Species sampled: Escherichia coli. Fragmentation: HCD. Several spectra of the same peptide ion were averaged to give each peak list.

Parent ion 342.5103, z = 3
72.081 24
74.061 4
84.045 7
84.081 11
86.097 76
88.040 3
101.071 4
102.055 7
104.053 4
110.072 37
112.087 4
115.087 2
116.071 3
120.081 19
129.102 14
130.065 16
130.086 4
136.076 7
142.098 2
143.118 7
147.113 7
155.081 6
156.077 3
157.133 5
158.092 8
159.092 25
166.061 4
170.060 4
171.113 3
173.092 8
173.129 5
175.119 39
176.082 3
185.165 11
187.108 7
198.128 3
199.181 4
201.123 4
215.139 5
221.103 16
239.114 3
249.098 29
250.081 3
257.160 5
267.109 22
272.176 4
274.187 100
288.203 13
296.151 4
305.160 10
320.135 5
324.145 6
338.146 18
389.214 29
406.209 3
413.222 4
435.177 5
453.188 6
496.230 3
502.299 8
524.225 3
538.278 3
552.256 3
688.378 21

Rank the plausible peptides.
1) AEHWIDVR (confidence 99%)

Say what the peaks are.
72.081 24 immonium V
74.061 4 n/a
84.045 7 immonium E-H2O
84.081 11 n/a
86.097 76 immonium L/I
88.040 3 immonium D
101.071 4 n/a
102.055 7 immonium E
104.053 4 n/a
110.072 37 immonium H
112.087 4 immonium R-NH3
115.087 2 n/a
116.071 3 n/a
120.081 19 n/a
129.102 14 n/a
130.065 16 n/a
130.086 4 n/a
136.076 7 n/a
142.098 2 n/a
143.118 7 n/a
147.113 7 n/a
155.081 6 n/a
156.077 3 n/a
157.133 5 n/a
158.092 8 y1-NH3
159.092 25 immonium W
166.061 4 n/a
170.060 4 n/a
171.113 3 n/a
173.092 8 a2
173.129 5 n/a
175.119 39 y1
176.082 3 n/a
185.165 11 n/a
187.108 7 n/a
198.128 3 n/a
199.181 4 n/a
201.123 4 n/a
215.139 5 n/a
221.103 16 n/a
239.114 3 internal EH-CO
249.098 29 internal EH-H2O
250.081 3 n/a
257.160 5 y2-NH3
267.109 22 internal EH
272.176 4 n/a
274.187 100 y2
288.203 13 n/a
296.151 4 internal HW-CO
305.160 10 n/a
320.135 5 b3-H2O
324.145 6 internal HW
338.146 18 b3
389.214 29 y3
406.209 3 n/a
413.222 4 y6++
435.177 5 internal EHW-H2O
453.188 6 internal EHW
496.230 3 a4
502.299 8 y4
524.225 3 b4
538.278 3 n/a
552.256 3 internal HWID
688.378 21 y5

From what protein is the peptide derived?
Thiosulfate sulfurtransferase PspE (pspE, P23857), residues 20 to 27.